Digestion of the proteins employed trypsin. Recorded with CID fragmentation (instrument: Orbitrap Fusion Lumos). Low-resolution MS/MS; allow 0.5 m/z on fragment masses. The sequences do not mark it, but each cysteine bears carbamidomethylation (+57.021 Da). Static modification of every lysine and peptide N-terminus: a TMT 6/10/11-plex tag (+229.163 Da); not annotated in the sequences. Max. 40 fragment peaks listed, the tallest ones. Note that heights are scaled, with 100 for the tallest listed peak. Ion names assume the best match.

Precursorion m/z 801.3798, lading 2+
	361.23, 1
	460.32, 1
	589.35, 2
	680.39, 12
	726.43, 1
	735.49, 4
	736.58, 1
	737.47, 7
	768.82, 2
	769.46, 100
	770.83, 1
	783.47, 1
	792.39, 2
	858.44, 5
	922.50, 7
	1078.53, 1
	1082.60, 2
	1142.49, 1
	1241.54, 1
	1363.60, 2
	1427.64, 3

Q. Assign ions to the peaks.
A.
mz,ion
680.39,y6
922.50,b6
1427.64,b11
792.39,precursor-H2O++
589.35,b3
361.23,b1

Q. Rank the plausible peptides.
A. MVEM(ox)ADGYAVDR
Chance of being right: 99%

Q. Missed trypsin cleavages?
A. Missed cleavages: none.